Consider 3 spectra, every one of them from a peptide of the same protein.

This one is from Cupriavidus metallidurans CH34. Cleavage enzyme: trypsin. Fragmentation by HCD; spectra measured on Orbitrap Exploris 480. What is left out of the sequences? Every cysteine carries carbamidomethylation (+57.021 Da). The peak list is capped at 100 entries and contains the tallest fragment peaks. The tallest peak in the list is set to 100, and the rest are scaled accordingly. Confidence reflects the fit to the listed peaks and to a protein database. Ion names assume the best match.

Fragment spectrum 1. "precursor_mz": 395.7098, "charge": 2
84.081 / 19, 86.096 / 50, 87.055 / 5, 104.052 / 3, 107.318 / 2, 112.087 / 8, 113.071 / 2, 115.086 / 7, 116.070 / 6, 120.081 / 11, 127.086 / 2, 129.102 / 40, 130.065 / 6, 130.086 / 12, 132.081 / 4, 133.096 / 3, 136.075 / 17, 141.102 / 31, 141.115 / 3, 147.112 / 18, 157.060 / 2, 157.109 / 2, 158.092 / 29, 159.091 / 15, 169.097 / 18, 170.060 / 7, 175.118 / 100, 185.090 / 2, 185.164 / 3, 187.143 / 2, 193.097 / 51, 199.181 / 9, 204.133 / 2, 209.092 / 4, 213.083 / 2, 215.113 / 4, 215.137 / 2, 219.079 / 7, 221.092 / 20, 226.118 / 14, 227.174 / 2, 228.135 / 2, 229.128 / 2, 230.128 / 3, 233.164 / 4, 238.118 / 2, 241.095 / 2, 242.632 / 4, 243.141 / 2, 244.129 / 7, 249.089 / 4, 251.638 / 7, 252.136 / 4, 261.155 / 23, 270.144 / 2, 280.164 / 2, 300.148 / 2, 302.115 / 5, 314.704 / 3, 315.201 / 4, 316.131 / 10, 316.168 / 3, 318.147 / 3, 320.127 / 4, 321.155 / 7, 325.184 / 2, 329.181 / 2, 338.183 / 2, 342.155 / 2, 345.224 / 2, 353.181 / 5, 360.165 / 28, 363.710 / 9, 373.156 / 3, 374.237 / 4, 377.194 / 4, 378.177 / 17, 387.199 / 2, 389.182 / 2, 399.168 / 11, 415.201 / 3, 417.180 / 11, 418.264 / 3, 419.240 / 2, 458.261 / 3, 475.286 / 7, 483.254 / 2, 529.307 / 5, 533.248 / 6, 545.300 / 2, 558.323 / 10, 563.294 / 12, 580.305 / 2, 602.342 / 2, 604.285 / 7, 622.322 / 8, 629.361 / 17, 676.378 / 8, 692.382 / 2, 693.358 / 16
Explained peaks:
84.08  imm. K-NH3
86.10  imm. L/I
87.06  imm. N
104.05  imm. M
129.10  y1-H2O
130.09  y1-NH3
141.10  a2
147.11  y1
169.10  b2
244.13  y2-NH3
252.14  b3-CH4SO
261.16  y2
302.12  int AM(+15.99)T-H2O
316.13  b3
320.13  int AM(+15.99)T
329.18  int TIN
353.18  b4-CH4SO
363.71  p-CH4SO²⁺
374.24  y3
387.20  p-NH3²⁺
389.18  a4
399.17  b4-H2O
417.18  b4
458.26  y4-NH3
475.29  y4
558.32  y5-CH4SO
580.31  b6-CH4SO
622.32  y5
629.36  y6-CH4SO
693.36  y6
Likeliest peptide: PAM(+15.99)TINK (prob. 0.99)

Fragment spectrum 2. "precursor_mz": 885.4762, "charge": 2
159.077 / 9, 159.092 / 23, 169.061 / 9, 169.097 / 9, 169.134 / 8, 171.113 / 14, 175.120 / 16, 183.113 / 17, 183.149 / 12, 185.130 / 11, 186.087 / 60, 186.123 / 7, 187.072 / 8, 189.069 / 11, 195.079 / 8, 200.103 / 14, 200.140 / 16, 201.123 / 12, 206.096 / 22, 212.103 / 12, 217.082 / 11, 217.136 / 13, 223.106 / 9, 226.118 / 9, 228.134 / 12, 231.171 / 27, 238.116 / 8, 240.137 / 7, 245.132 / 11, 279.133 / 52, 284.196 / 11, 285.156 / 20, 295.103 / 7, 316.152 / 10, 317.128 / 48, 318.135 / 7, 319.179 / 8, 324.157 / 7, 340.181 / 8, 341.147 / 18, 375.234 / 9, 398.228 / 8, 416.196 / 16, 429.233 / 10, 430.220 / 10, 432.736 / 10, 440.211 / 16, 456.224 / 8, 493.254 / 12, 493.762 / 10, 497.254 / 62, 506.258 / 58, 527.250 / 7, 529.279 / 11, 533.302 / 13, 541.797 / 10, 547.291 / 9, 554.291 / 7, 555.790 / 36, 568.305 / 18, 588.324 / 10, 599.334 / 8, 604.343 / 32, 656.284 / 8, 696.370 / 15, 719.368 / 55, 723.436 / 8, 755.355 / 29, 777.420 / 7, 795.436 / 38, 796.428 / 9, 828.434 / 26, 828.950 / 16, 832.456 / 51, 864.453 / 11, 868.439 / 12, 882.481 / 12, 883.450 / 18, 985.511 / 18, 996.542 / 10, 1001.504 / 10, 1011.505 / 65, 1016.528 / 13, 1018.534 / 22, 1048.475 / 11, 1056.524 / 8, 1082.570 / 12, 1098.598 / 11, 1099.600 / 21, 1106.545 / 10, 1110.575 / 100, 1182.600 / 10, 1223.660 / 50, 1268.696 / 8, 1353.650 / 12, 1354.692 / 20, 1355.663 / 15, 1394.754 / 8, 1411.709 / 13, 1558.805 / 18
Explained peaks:
200.14  a3
228.13  b3
231.17  y2
285.16  int GQV
316.15  int VSE
317.13  int MGQ
341.15  int PDQ
398.23  b8²⁺
416.20  int MGQV
429.23  int SEVI
432.74  b9-H2O²⁺
440.21  int PDQV
497.25  b10-H2O²⁺
506.26  b10²⁺
547.29  y5
555.79  b11²⁺
568.31  b6
656.28  int PDQVSE
696.37  b7
777.42  b8-H2O
795.44  b8
864.45  b9-H2O
882.48  b9
1011.51  b10
1110.58  b11
1223.66  b12
1354.69  b13
1411.71  b14
Likeliest peptide: AGVKPDQVSEVIMGQVL (prob. 0.99)

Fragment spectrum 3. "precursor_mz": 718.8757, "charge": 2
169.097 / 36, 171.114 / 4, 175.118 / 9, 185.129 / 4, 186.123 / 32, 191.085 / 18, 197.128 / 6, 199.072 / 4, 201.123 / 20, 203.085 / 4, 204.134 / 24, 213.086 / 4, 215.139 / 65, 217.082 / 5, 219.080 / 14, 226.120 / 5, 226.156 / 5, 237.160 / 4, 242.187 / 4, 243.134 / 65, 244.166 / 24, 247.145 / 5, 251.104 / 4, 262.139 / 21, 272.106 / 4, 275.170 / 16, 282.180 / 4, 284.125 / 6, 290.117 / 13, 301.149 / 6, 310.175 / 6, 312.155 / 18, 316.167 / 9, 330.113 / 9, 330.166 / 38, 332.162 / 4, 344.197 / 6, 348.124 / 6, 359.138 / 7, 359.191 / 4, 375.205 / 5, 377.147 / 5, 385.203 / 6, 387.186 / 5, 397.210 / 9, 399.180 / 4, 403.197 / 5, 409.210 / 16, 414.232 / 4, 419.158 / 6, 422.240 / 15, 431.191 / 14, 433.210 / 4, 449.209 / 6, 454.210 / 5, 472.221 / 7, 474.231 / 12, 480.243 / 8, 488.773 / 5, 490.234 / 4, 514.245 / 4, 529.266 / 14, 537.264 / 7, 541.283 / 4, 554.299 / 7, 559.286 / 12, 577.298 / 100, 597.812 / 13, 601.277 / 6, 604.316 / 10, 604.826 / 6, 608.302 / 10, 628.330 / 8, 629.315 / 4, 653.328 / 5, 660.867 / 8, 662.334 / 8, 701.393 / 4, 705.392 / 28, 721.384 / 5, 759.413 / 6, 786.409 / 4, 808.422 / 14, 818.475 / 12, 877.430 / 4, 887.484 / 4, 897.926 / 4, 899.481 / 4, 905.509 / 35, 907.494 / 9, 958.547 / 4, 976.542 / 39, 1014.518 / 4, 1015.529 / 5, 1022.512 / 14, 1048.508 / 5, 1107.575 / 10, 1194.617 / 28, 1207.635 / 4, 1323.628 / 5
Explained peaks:
169.10  int PA
191.09  int SM-CO
199.07  int ES-H2O
201.12  int SL
203.09  int MA
215.14  a2
217.08  int ES
219.08  int SM
226.16  int KP
242.19  int LK
243.13  b2
262.14  y2
272.11  int SMA-H2O
290.12  int SMA
312.16  b3-H2O
316.17  int PAF
330.11  int ESM-H2O
330.17  b3
344.20  y6-H2O²⁺
348.12  int ESM
377.15  int SMAS
409.21  y3
419.16  int ESMA
431.19  int PAFD
480.24  y4
488.77  y9²⁺
554.30  y10²⁺
559.29  y5-H2O
577.30  y5
597.81  y11²⁺
653.33  y12-H2O²⁺
662.33  y12²⁺
705.39  y6
818.48  y7
905.51  y8
976.54  y9
1107.58  y10
1194.62  y11
Likeliest peptide: LESMASLKPAFDK (prob. 0.99)

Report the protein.
Acetyl-CoA acetyltransferase (Acetoacetyl-CoA thiolase) (phaA, Q1LNN6).

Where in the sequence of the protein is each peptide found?
AGVKPDQVSEVIMGQVL (41-57), PAMTINK (80-86), LESMASLKPAFDK (226-238).

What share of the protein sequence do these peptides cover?
37 of its 393 residues (9%).